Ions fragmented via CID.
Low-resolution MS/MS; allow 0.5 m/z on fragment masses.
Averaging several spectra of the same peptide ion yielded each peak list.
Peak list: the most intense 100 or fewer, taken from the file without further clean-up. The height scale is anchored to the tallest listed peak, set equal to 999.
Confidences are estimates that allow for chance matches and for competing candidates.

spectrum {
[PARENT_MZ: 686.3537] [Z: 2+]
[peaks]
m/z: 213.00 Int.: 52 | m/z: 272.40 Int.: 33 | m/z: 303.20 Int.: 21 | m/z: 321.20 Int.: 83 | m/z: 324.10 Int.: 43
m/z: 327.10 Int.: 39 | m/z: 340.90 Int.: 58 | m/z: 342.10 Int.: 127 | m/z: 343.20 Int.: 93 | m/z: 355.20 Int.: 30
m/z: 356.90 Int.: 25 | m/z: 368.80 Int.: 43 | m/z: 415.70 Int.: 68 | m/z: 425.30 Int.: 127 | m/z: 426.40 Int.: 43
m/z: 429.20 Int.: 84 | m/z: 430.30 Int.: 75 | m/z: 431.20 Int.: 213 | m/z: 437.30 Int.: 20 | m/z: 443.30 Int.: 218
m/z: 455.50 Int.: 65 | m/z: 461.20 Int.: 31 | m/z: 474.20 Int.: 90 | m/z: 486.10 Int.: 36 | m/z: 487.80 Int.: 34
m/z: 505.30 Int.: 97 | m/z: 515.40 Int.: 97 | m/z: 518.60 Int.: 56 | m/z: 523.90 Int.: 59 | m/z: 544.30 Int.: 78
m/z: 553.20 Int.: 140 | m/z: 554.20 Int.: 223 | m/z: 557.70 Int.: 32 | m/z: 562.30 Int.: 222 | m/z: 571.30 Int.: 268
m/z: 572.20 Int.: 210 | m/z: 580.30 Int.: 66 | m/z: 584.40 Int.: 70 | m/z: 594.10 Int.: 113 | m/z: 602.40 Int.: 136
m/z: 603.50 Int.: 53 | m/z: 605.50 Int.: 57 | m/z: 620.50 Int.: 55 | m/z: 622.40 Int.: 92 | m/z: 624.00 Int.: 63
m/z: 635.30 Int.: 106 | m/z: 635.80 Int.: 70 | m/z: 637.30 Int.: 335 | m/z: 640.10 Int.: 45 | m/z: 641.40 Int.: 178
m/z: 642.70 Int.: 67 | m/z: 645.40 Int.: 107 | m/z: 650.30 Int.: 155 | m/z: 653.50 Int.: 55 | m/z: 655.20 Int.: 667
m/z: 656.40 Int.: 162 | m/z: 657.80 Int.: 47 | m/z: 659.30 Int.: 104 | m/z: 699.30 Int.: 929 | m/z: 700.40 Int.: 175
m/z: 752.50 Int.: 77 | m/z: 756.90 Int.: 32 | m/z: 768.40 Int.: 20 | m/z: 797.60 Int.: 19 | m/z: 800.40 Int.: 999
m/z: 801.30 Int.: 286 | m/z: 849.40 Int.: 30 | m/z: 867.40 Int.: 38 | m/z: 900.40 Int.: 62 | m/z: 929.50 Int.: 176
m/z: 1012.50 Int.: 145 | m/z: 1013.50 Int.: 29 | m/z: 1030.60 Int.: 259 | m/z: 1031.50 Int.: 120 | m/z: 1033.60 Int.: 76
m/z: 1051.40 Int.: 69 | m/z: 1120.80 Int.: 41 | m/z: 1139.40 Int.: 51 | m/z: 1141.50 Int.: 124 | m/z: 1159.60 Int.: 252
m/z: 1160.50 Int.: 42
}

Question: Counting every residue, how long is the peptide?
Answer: The peptide is 13 residues long.

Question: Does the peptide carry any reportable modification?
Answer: No, nothing to report.

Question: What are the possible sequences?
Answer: LVETETPPPSSSK 99%

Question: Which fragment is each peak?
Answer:
- y3-H2O, 303.20
- y3, 321.20
- b3-H2O, 324.10
- b3, 342.10
- b4-H2O, 425.30
- b4-H2O isotope, 426.40
- b4, 443.30
- y5, 505.30
- a5, 544.30
- b5-H2O, 554.20
- y11++, 580.30
- y6-H2O, 584.40
- y6, 602.40
- y6 isotope, 603.50
- a6, 645.40
- b6-H2O, 655.20
- y7, 699.30
- y7 isotope, 700.40
- b7-H2O, 752.50
- y8, 800.40
- y8 isotope, 801.30
- b8-H2O, 849.40
- b8, 867.40
- y9, 929.50
- y10-H2O, 1012.50
- y10, 1030.60
- y10 isotope, 1031.50
- b10-H2O, 1033.60
- y11-H2O, 1141.50
- y11, 1159.60
- y11 isotope, 1160.50

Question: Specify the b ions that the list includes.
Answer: b3, b4 and b8.

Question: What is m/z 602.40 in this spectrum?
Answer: The peak at m/z 602.40 belongs to y6, i.e. the last 6 residues (PPSSSK), charge 1+.